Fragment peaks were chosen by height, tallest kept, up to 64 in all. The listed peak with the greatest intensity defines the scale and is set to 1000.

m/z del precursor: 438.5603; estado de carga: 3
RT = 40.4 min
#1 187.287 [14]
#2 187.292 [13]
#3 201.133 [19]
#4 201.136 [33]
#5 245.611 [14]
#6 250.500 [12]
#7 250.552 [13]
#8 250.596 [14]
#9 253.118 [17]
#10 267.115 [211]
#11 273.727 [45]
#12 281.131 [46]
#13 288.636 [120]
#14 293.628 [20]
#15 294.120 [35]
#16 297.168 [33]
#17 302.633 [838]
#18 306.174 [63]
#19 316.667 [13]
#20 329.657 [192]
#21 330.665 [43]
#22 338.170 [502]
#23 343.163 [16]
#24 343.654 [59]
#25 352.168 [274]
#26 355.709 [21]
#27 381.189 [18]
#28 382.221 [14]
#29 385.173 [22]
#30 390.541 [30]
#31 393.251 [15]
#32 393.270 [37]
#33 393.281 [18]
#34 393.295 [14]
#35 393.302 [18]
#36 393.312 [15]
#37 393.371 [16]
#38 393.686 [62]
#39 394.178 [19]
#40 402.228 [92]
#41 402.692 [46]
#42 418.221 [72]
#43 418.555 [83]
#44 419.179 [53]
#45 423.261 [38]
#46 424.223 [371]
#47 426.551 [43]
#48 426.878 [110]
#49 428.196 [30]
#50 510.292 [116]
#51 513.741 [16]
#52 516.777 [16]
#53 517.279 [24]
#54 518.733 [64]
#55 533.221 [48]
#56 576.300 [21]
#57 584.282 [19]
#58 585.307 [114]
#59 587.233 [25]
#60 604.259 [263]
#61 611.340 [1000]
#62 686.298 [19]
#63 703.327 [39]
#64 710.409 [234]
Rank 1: (+43.01)-THHNAVTSYLK
Match probability: 80%
Alternative assignments: another sequence or form (confidence 20%)
Peak assignments:
  267.115 b4++
  293.628 b5-H2O++
  294.120 b5-NH3++
  297.168 y5-H2O++
  302.633 b5++
  306.174 y5++
  343.163 b6-H2O++
  343.654 b6-NH3++
  352.168 b6++
  355.709 y6++
  382.221 y7-H2O++
  390.541 y10+++
  393.686 b7-H2O++
  394.178 b7-NH3++
  402.692 b7++
  419.179 b3
  423.261 y3
  510.292 y4
  516.777 y9++
  518.733 b9-H2O++
  533.221 b4
  576.300 y10-H2O++
  584.282 b10++
  585.307 y10++
  587.233 b5-NH3
  604.259 b5
  611.340 y5
  686.298 b6-NH3
  703.327 b6
  710.409 y6

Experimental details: Peptides were generated by digestion with trypsin. Instrument: LTQ Orbitrap, CID.